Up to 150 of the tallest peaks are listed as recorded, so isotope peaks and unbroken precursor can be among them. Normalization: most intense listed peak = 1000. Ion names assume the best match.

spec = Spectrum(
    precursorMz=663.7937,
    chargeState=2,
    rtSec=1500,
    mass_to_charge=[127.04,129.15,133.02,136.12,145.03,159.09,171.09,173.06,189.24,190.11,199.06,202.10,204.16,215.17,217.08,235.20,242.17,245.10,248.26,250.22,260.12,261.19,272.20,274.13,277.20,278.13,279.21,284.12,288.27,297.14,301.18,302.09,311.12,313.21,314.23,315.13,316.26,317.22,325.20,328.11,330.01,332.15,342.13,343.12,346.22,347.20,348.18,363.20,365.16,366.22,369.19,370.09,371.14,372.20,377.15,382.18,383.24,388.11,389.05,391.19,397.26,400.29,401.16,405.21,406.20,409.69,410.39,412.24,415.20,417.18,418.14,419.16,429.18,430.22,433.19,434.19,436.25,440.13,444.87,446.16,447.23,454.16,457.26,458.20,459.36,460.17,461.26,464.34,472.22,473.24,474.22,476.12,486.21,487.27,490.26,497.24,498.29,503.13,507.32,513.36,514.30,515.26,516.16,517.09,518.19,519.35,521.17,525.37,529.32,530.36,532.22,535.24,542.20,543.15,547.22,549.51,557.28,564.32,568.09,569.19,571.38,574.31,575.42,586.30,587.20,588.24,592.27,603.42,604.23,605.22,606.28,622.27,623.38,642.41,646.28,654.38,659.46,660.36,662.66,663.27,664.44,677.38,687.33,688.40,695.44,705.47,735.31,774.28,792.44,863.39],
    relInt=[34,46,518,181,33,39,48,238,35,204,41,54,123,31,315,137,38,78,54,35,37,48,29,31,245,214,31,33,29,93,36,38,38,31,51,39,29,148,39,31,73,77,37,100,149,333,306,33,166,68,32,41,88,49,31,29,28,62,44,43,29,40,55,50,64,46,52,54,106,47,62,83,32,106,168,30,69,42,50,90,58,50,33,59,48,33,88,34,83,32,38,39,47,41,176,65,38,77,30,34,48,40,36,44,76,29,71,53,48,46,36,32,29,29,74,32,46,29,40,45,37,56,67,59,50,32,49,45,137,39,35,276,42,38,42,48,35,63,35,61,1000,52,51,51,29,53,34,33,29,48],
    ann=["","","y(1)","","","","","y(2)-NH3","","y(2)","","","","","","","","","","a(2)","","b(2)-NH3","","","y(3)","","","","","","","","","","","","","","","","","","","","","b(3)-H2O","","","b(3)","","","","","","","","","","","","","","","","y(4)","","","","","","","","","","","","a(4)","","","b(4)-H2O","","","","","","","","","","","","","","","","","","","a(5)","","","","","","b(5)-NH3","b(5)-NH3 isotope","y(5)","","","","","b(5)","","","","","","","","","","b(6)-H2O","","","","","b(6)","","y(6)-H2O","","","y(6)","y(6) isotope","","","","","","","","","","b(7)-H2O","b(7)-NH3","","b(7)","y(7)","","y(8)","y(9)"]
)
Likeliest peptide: YNSVAGITDESGN
How sure: very strong, 99%
Modified residues: none | Chemical formula: C54H83N15O24 | Calculated mass: 1325.5735 Da | Error: -0.5 ppm | Bonds covered: 10 of 12 | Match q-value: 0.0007 | From protein: SLH domain-containing protein (Ccel_3398, B8I1Q1) | Protein positions: 951-963 | Species: Ruminiclostridium cellulolyticum | Cleavage: one end was not made by the enzyme | Order taken from the database: Y1-S3

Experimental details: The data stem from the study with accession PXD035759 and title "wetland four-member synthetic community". A four-species synthetic wetland community (cellulolytic fermenter, sulfate reducer, hydrogenotrophic and acetoclastic methanogens) was grown on cellulose for 7 days, with or without daily sulfate addition, to study cross-feeding and the response to sulfate intrusion. The sample: organism: Ruminiclostridium cellulolyticum + Desulfovibrio vulgaris + Methanospirillum hungatei + Methanosaeta concilii; strain: H10 + Hildenborough + JF-1 + GP6; material: cells (quad-culture cell pellet); medium: modified VM medium with 10 g/L cellulose. The proteins underwent trypsin digestion. Tandem mass spectra were obtained on LTQ Orbitrap Elite by means of HCD fragmentation. Expect fragment mass errors of up to 0.5 m/z.